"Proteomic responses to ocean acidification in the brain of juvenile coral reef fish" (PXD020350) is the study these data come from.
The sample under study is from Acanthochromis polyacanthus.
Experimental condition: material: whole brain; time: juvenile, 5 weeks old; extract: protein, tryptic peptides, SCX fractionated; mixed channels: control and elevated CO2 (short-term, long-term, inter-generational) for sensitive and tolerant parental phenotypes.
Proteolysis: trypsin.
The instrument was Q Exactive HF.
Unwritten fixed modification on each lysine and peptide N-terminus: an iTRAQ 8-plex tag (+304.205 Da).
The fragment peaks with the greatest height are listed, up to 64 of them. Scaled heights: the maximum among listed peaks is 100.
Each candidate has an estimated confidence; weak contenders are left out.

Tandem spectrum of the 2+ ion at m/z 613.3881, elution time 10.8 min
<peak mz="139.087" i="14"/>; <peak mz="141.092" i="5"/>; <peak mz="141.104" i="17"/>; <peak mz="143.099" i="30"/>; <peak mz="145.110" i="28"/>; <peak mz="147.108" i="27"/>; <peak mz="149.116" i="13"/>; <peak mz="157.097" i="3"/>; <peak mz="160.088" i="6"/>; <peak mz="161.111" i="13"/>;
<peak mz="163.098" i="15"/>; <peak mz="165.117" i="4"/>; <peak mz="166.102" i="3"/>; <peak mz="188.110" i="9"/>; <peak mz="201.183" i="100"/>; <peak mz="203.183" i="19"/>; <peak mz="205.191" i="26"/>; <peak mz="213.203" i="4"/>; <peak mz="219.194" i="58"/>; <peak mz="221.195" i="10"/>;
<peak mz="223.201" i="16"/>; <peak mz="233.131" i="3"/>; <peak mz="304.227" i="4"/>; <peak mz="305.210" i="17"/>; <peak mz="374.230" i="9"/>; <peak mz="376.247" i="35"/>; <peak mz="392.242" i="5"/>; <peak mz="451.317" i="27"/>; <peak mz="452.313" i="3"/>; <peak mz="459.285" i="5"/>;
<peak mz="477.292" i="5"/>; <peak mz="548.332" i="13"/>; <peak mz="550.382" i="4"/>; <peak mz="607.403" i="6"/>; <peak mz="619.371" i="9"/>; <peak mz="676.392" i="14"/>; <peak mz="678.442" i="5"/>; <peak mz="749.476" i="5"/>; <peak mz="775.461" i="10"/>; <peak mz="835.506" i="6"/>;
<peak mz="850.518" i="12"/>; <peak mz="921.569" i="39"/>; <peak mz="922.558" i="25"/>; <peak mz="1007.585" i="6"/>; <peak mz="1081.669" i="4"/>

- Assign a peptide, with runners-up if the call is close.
  ATAAGVK
P(correct): 99%

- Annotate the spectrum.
  y1+ +K 451.317; y2+ +V 550.382; y3+ +G 607.403; y4+ +A 678.442; y5+ +A 749.476; y6+ +T 850.518; b1+ +A 376.247; b2+ +T 477.292; b3+ +A 548.332; b4+ +A 619.371; b5+ +G 676.392; b6+ +V 775.461; b2-H2O+ 459.285; intact tag 305.210

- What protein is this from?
  Proteasome subunit alpha type-6 (PSMA6, A0A3Q1EST7), residues 240 to 246.

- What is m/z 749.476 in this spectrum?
  The signal at m/z 749.476 is annotated y5+: the last 5 residues (AAGVK), charge 1+.

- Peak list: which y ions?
  y1, y2, y3, y4, y5 and y6.